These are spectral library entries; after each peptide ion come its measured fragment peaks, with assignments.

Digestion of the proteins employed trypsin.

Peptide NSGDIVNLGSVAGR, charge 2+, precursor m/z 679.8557
129.101:100;773.426:99 [y8];872.496:98 [y9];174.144:61;546.300:53 [y6];374.133:43 [b4];1157.629:34 [y12];985.582:27 [y10]
659.385:24 [y7];202.083:23 [b2];1286.669:22;156.135:16;147.108:14;1100.606:14 [y11];357.129:14;1268.613:14
260.090:12 [internal-SGD];1339.679:10;1185.589:10;242.148:10;1175.599:10;883.468:10;103.123:10;110.071:9
183.140:9;756.397:9 [y8-NH3];459.219:9 [a5];171.124:8;120.081:8;211.138:8;487.216:8 [b5];157.072:8
750.346:8;600.310:8;414.277:8;244.133:7;1240.607:7;489.284:7 [y5];185.128:6;785.410:6
1115.542:6;136.075:6;849.415:6;303.177:6 [y3];1087.579:6;598.303:6;875.435:6;1321.626:6
232.141:6 [y2];569.271:5;565.792:5;345.191:5;686.347:5;855.463:5 [y9-NH3];402.250:5 [y4];1230.628:5
988.514:5;470.190:5 [b5-NH3];541.276:5;199.129:5;330.179:4;1158.580:4;442.198:4;1097.524:4
Estimated probability: 0.99